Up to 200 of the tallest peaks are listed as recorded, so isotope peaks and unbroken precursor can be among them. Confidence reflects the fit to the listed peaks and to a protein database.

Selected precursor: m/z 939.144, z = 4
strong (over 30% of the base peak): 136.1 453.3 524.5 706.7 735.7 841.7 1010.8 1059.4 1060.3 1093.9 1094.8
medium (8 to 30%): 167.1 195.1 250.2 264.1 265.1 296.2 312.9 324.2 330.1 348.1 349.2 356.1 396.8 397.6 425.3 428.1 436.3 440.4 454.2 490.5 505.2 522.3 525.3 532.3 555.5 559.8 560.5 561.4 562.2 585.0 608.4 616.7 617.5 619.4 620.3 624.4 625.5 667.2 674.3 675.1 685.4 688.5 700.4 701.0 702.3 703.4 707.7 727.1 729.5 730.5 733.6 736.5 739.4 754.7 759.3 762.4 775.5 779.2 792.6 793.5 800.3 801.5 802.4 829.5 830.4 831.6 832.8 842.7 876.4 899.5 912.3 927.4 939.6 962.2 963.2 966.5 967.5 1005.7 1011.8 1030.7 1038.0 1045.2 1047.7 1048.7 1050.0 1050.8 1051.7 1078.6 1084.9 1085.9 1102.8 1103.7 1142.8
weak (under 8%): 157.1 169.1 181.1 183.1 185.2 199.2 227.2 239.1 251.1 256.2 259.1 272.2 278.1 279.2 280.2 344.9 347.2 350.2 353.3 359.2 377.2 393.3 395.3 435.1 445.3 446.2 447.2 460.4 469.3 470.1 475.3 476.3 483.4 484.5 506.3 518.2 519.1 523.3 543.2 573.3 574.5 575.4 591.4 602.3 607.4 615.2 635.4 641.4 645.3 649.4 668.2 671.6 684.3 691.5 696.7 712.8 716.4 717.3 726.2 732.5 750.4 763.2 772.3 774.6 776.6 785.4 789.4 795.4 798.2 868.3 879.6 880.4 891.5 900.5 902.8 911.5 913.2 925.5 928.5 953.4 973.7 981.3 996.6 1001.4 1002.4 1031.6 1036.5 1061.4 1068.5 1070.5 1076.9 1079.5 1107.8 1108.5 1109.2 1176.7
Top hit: unknown

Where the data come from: The material is from Mus musculus. Spectrometer: Orbitrap Fusion Lumos. MS2 resolution: low (0.5 m/z tolerance).